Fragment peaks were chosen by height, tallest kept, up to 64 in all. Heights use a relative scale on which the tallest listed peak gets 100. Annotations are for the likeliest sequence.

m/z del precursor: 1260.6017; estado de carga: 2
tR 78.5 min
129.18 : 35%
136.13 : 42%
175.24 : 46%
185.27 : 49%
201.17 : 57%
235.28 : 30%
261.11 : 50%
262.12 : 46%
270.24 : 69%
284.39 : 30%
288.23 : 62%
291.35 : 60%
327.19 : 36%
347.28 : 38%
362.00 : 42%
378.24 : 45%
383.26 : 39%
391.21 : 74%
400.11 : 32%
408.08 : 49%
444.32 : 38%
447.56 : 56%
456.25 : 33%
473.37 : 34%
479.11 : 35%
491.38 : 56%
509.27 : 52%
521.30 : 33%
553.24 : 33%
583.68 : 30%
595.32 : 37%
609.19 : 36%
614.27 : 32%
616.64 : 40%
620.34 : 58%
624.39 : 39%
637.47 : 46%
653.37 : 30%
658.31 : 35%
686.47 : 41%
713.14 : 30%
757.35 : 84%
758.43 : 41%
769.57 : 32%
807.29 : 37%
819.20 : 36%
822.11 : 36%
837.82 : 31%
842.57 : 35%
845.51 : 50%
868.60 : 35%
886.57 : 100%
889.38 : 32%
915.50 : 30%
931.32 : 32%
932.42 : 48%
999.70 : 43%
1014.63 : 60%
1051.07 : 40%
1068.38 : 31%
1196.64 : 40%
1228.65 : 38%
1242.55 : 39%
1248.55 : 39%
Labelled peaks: 757.35 [y7]; 1014.63 [y9]; 291.35 [y3]; 620.34 [y6]; 491.38 [y5]; 185.27 [b2]; 932.42 [b10]; 378.24 [y4]; 136.13 [immonium Y]; 758.43 [y7 isotope]; 1248.55 [y11]; 129.18 [y1-H2O]; 915.50 [b10-NH3]
Match: IAAGM[Oxidation]DGNADVIGAYAWAHELSSGK [90%]
Mass error: +5.5 ppm
Backbone bonds with an ion: 9 of 24

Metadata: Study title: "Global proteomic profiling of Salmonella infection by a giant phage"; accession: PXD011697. The specimen is from Salmonella phage SPN3US. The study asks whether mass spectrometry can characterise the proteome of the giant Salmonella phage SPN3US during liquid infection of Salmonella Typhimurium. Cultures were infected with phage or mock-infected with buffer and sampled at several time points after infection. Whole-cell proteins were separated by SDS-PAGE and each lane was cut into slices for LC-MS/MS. Sample details: material: cells; medium: M9CA medium with glucose. Proteolysis: trypsin. Measured on Orbitrap Fusion Lumos. Fragment m/z values are accurate only to about 0.5.